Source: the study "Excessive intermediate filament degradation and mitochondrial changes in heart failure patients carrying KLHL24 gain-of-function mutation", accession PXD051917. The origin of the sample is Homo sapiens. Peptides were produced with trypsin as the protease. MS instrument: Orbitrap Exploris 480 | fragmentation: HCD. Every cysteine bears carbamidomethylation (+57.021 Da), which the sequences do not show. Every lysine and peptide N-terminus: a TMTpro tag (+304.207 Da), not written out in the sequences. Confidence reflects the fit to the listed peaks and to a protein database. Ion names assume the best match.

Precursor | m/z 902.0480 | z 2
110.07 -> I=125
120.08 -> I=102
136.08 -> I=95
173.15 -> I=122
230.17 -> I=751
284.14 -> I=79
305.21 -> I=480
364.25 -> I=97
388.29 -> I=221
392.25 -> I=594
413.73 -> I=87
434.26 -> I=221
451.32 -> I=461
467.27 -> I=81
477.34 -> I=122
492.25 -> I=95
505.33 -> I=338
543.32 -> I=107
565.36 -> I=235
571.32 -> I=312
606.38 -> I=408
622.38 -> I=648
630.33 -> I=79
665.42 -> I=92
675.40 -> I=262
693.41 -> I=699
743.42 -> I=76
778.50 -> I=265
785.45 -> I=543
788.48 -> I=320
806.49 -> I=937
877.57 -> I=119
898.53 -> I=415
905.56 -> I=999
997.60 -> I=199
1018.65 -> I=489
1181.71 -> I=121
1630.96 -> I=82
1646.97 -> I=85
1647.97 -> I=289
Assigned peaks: 451.32 -> y1 | 565.36 -> y2 | 622.38 -> y3 | 785.45 -> y4 | 898.53 -> y5 | 997.60 -> y6 | 392.25 -> b1 | 505.33 -> b2 | 606.38 -> b3 | 693.41 -> b4 | 806.49 -> b5 | 905.56 -> b6 | 1018.65 -> b7 | 1181.71 -> b8 | 675.40 -> b4-H2O | 788.48 -> b5-H2O | 364.25 -> a1 | 477.34 -> a2 | 665.42 -> a4 | 778.50 -> a5 | 877.57 -> a6 | 136.08 -> immonium Y | 305.21 -> cleaved tag
Sequence: SLTSLVLYGNK (secure, 99%)
PTMs: only the fixed ones
Formula: C70[13C]14H141N15[15N]4O23
Monoisotopic mass: 1802.0799 Da
Explained intensity: 75%
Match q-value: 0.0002
Protein: Slit homolog 3 protein (SLIT3, O75094)
Taxon: Homo sapiens
Stretches of unproven order: none